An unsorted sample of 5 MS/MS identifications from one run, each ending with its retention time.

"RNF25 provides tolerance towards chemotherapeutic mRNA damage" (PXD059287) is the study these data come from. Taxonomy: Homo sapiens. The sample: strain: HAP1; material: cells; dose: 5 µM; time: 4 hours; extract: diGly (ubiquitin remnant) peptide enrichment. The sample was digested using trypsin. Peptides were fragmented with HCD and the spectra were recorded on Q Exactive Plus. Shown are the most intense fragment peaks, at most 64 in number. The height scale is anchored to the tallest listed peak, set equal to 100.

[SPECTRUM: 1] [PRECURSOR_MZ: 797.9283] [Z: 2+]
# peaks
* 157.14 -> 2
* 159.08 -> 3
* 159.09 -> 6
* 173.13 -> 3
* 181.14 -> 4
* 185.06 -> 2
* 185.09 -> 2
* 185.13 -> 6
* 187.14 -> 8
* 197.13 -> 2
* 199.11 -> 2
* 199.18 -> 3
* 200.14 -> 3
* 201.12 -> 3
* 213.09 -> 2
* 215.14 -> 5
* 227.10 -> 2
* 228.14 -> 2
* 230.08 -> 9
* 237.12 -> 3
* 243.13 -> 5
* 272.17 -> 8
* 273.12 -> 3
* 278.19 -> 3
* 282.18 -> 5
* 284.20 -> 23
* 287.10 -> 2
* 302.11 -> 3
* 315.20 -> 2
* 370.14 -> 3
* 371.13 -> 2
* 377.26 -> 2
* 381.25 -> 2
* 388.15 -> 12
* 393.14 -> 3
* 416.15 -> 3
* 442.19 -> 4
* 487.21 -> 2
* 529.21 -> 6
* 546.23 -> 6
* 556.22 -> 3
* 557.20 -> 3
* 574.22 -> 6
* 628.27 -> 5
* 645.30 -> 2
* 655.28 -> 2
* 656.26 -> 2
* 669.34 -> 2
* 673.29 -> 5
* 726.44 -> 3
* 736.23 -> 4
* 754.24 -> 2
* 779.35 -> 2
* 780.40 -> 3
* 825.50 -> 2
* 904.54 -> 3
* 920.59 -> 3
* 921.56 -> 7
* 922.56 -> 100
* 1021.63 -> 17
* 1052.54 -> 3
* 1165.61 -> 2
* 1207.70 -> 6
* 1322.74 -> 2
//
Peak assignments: 185.13 y1, 284.20 y2, 726.44 y6, 825.50 y7, 922.56 y8, 1021.63 y9, 1207.70 y10, 1322.74 y11, 159.08 b2, 273.12 b3, 388.15 b4, 574.22 b5, 673.29 b6, 370.14 b4-H2O, 556.22 b5-H2O, 557.20 b5-NH3, 655.28 b6-H2O, 656.26 b6-NH3, 546.23 a5, 645.30 a6, 173.13 int(VT-CO), 187.14 int(TI-CO), 197.13 int(VP), 201.12 int(VT), 215.14 int(TI), 230.08 int(ND), 287.10 int(GND), 302.11 int(DW), 416.15 int(NDW), 159.09 imm(W)
Sequences that fit:
1) TGNDWVPVTIIDVR(+10) (firm)
tR = 73.5 min

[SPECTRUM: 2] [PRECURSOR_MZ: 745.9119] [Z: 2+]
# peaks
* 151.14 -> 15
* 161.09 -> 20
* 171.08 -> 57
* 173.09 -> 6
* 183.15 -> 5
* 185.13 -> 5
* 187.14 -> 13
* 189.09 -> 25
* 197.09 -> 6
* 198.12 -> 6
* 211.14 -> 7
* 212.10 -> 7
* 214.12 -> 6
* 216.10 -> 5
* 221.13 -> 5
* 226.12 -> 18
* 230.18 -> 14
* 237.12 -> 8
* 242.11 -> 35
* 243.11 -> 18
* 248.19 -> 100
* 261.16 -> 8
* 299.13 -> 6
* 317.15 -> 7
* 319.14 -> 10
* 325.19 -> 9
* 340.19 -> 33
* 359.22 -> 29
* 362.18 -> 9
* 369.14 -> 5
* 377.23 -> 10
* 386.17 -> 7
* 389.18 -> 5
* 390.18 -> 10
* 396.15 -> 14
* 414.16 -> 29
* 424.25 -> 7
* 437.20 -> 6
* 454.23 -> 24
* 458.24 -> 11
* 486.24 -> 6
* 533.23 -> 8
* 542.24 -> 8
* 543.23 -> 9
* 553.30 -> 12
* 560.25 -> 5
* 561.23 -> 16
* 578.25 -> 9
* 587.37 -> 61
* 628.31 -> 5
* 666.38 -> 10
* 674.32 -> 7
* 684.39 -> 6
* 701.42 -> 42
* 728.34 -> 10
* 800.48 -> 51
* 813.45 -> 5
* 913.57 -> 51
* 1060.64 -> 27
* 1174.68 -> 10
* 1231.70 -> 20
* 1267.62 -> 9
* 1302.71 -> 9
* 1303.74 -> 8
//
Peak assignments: 151.14 y1, 248.19 y2, 377.23 y3, 587.37 y5, 701.42 y6, 800.48 y7, 913.57 y8, 1060.64 y9, 1174.68 y10, 1231.70 y11, 189.09 b2, 317.15 b4, 578.25 b6, 230.18 y2-H2O, 359.22 y3-H2O, 684.39 y6-NH3, 171.08 b2-H2O, 242.11 b3-H2O, 299.13 b4-H2O, 414.16 b5-NH3, 560.25 b6-H2O, 561.23 b6-NH3, 674.32 b7-NH3, 161.09 a2, 173.09 int(TA), 183.15 int(PL-CO), 211.14 int(PL), 212.10 int(NP), 214.12 int(VN), 243.11 int(AGN), 261.16 int(FL), 319.14 int(GNF), 325.19 int(NPL), 340.19 int(PLE), 390.18 int(AGNF), 424.25 int(LVNP), 454.23 int(NPLE)
Sequences that fit:
1) STAGNFLVNPLEPK(+4) (firm)
tR = 62.6 min

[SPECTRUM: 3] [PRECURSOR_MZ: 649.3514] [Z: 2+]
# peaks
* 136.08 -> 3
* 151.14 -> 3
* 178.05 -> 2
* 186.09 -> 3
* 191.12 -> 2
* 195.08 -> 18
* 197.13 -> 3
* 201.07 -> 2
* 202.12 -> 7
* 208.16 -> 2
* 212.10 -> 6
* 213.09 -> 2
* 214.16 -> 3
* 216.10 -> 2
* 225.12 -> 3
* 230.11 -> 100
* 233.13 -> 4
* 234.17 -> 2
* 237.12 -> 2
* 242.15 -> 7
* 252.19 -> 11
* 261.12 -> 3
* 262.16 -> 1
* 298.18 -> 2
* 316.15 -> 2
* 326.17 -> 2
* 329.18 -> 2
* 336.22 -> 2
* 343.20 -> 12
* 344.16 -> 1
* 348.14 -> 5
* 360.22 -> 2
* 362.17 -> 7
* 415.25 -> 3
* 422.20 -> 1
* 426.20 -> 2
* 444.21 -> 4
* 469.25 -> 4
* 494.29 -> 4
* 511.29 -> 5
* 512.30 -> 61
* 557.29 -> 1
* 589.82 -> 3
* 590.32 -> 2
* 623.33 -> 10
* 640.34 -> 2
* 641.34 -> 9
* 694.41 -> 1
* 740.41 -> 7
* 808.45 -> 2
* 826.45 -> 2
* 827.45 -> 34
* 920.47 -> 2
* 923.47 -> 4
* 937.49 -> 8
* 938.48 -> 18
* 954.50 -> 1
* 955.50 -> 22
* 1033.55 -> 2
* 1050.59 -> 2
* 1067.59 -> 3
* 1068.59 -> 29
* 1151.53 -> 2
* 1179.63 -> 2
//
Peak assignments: 151.14 y1, 252.19 y2, 415.25 y3, 512.30 y4, 641.34 y5, 740.41 y6, 827.45 y7, 955.50 y8, 1068.59 y9, 230.11 b2, 343.20 b3, 234.17 y2-H2O, 494.29 y4-H2O, 623.33 y5-H2O, 937.49 y8-H2O, 938.48 y8-NH3, 469.25 y8-H2O(2+), 1050.59 y9-H2O, 1179.63 y10-NH3, 589.82 y10-H2O(2+), 590.32 y10-NH3(2+), 212.10 b2-H2O, 213.09 b2-NH3, 326.17 b3-NH3, 202.12 a2, 640.34 precursor-H2O(2+), 214.16 int(QI-CO), 216.10 int(QS), 233.13 int(PY-CO), 242.15 int(QI), 261.12 int(PY), 316.15 int(SVE), 329.18 int(IQS), 344.16 int(PYT-H2O), 362.17 int(PYT), 444.21 int(QSVE), 136.08 imm(Y)
Sequences that fit:
1) TQIQSVEPYTK(+4) (firm)
tR = 35.5 min

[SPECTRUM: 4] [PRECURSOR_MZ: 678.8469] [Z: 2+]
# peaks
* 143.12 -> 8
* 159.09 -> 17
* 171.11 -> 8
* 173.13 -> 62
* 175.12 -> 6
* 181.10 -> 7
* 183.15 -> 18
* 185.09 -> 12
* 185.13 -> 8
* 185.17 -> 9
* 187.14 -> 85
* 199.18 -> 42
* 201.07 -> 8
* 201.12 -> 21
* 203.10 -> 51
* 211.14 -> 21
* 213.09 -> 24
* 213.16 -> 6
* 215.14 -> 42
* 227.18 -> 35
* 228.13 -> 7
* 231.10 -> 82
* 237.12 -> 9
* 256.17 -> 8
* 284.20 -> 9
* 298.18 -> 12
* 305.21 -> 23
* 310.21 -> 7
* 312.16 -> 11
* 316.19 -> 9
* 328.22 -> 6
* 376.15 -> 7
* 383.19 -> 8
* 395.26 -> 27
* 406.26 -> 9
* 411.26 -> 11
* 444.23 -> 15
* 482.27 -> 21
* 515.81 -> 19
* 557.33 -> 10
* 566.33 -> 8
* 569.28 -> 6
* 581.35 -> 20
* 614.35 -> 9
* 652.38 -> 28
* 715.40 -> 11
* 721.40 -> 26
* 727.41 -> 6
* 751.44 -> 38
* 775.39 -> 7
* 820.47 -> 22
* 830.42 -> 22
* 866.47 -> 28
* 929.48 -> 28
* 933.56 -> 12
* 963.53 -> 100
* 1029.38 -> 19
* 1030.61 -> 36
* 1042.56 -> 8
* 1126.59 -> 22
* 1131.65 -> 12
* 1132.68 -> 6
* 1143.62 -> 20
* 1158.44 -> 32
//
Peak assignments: 185.13 y1, 395.26 y3, 581.35 y4, 652.38 y5, 751.44 y6, 866.47 y7, 963.53 y8, 482.27 y8(2+), 1126.59 y9, 231.10 b2, 213.09 b2-H2O, 376.15 b3-H2O, 203.10 a2, 312.16 int(PDV), 383.19 int(PDVA), 159.09 imm(W)
Sequences that fit:
1) TEYPDVAWPLR(+10) (firm)
tR = 65.0 min

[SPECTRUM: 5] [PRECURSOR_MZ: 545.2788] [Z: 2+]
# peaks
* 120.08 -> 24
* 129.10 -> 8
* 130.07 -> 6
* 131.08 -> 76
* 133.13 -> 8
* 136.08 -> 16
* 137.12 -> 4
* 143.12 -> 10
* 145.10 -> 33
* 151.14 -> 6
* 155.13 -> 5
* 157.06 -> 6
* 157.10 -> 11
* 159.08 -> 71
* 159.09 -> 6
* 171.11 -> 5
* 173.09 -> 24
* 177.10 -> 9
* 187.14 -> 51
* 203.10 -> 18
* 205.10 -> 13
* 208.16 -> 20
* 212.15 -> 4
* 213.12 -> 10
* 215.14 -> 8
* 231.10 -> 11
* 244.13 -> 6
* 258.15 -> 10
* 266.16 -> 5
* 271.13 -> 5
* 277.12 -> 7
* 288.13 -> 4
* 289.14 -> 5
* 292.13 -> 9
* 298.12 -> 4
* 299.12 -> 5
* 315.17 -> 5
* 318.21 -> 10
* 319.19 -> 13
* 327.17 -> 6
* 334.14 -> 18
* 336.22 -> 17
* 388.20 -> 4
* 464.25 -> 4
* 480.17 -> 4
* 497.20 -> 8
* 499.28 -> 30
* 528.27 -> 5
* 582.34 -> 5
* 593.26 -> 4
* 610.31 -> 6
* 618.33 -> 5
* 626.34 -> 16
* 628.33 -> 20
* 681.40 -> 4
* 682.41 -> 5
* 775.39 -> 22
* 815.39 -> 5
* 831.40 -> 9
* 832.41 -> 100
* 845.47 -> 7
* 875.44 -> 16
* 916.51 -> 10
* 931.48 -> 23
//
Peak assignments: 151.14 y1, 208.16 y2, 336.22 y3, 499.28 y4, 628.33 y5, 775.39 y6, 388.20 y6(2+), 832.41 y7, 931.48 y8, 159.08 b2, 258.15 b3, 315.17 b4, 133.13 y1-H2O, 318.21 y3-H2O, 319.19 y3-NH3, 610.31 y5-H2O, 815.39 y7-NH3, 131.08 a2, 129.10 int(VG-CO), 143.12 int(AV-CO), 157.10 int(VG), 171.11 int(AV), 177.10 int(GF-CO), 205.10 int(GF), 277.12 int(FE), 292.13 int(YQ), 334.14 int(GFE), 497.20 int(GFEY), 120.08 imm(F), 136.08 imm(Y)
Sequences that fit:
1) SAVGFEYQGK(+4) (firm)
tR = 36.3 min